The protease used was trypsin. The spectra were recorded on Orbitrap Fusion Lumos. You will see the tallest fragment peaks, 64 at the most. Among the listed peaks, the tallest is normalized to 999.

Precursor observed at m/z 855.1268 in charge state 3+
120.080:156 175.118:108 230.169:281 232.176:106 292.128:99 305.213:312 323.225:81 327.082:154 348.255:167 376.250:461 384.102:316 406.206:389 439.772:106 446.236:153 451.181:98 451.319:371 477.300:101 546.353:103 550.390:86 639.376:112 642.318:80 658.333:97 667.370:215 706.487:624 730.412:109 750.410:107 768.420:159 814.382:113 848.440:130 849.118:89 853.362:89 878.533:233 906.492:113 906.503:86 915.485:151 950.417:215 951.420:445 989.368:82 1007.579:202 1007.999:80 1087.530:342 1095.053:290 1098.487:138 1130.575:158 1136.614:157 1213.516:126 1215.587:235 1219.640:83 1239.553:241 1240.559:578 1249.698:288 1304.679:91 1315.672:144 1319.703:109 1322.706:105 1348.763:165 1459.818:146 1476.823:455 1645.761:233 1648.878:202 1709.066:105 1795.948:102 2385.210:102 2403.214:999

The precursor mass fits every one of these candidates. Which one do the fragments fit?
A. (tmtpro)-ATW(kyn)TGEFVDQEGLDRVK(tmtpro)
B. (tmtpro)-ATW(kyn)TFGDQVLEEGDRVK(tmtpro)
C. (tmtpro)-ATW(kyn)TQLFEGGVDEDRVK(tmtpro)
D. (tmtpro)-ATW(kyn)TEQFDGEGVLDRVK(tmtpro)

Candidate B. Ion types: b and y; matched: 9 for A, 19 for B, 8 for C and 8 for D.

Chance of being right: 0.90
Ions assigned:
- 451.32: y1
- 550.39: y2
- 706.49: y3
- 878.53: y5
- 439.77: y5²⁺
- 1007.58: y6
- 1136.61: y7
- 1249.70: y8
- 1348.76: y9
- 1476.82: y10
- 1648.88: y12
- 1795.95: y13
- 376.25: b1
- 477.30: b2
- 667.37: b3
- 768.42: b4
- 915.49: b5
- 1087.53: b7
- 1215.59: b8
- 1459.82: y10-NH3
- 730.41: y10-NH3²⁺
- 750.41: b4-H2O
- 348.26: a1
- 639.38: a3
- 849.12: p-H2O³⁺
- 292.13: int(TW(kyn))
- 120.08: immonium F
- 305.21: intact tag